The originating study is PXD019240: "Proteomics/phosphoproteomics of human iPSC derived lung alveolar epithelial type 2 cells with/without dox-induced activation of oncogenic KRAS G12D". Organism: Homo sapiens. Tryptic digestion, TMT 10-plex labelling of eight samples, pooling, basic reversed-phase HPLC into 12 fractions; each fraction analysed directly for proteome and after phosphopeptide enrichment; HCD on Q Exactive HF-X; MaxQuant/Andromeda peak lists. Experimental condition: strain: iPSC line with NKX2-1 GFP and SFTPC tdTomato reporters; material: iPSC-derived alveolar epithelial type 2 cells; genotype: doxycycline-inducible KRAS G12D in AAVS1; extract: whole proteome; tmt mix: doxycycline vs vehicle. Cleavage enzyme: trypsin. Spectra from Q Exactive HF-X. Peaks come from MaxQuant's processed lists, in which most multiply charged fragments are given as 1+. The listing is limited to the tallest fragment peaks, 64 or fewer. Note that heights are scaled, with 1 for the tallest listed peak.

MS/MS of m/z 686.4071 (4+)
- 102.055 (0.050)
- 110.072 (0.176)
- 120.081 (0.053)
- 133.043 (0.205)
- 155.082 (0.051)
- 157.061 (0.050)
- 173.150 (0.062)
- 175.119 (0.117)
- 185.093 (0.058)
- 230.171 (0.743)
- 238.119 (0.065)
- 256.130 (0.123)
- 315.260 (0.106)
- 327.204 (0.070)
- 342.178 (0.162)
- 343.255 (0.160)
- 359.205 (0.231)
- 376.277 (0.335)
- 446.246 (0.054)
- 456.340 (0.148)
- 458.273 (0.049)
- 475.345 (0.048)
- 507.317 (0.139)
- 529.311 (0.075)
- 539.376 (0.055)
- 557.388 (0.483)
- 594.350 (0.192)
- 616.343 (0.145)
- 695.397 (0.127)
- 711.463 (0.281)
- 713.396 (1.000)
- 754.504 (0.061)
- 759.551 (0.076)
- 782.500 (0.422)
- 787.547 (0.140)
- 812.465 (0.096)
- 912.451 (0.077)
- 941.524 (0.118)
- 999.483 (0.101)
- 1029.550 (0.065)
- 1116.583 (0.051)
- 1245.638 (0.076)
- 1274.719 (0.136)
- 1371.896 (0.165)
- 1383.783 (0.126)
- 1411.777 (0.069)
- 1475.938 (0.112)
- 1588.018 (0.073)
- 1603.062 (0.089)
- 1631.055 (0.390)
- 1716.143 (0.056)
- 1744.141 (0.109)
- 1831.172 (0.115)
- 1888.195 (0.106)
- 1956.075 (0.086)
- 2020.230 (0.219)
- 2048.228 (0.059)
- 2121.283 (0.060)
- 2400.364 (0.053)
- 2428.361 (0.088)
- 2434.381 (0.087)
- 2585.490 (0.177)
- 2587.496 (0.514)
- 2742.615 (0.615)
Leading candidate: (+229.16)-ISK(+229.16)PIK(+229.16)FELSGC(+57.02)TSMK(+229.16)
Confidence: 99%
Modified residues: a TMT 6/10/11-plex tag on the N-terminus, a TMT 6/10/11-plex tag on K3, a TMT 6/10/11-plex tag on K6, carbamidomethylation on C12 and a TMT 6/10/11-plex tag on K16
Calculated monoisotopic mass: 2741.5995 Da
Matched intensity: 42%
Backbone bonds with an ion: 10 of 15
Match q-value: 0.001
Protein: CCN family member 2 (CCN2, P29279)
Taxon: Homo sapiens
Residues whose order the peaks leave open: S2-K3, P4-E8
Assigned peaks:
- 102.055 (0.050) <imm(E)>
- 110.072 (0.176) <n/a>
- 120.081 (0.053) <imm(F)>
- 133.043 (0.205) <imm(C(cam))>
- 155.082 (0.051) <n/a>
- 157.061 (0.050) <n/a>
- 173.150 (0.062) <n/a>
- 175.119 (0.117) <n/a>
- 185.093 (0.058) <n/a>
- 230.171 (0.743) <cleaved tag>
- 238.119 (0.065) <n/a>
- 256.130 (0.123) <n/a>
- 315.260 (0.106) <a1+>
- 327.204 (0.070) <n/a>
- 342.178 (0.162) <n/a>
- 343.255 (0.160) <b1+>
- 359.205 (0.231) <n/a>
- 376.277 (0.335) <y1+>
- 446.246 (0.054) <n/a>
- 456.340 (0.148) <n/a>
- 458.273 (0.049) <n/a>
- 475.345 (0.048) <n/a>
- 507.317 (0.139) <y2+>
- 529.311 (0.075) <n/a>
- 539.376 (0.055) <n/a>
- 557.388 (0.483) <n/a>
- 594.350 (0.192) <y3+>
- 616.343 (0.145) <n/a>
- 695.397 (0.127) <y4+>
- 711.463 (0.281) <n/a>
- 713.396 (1.000) <n/a>
- 754.504 (0.061) <n/a>
- 759.551 (0.076) <a3+>
- 782.500 (0.422) <n/a>
- 787.547 (0.140) <b3+>
- 812.465 (0.096) <n/a>
- 912.451 (0.077) <y6+>
- 941.524 (0.118) <n/a>
- 999.483 (0.101) <y7+>
- 1029.550 (0.065) <n/a>
- 1116.583 (0.051) <n/a>
- 1245.638 (0.076) <n/a>
- 1274.719 (0.136) <n/a>
- 1371.896 (0.165) <n/a>
- 1383.783 (0.126) <n/a>
- 1411.777 (0.069) <n/a>
- 1475.938 (0.112) <n/a>
- 1588.018 (0.073) <n/a>
- 1603.062 (0.089) <a8+>
- 1631.055 (0.390) <b8+>
- 1716.143 (0.056) <a9+>
- 1744.141 (0.109) <b9+>
- 1831.172 (0.115) <b10+>
- 1888.195 (0.106) <b11+>
- 1956.075 (0.086) <y13+>
- 2020.230 (0.219) <a12+>
- 2048.228 (0.059) <b12+>
- 2121.283 (0.060) <n/a>
- 2400.364 (0.053) <y15+>
- 2428.361 (0.088) <n/a>
- 2434.381 (0.087) <n/a>
- 2585.490 (0.177) <n/a>
- 2587.496 (0.514) <n/a>
- 2742.615 (0.615) <precursor+>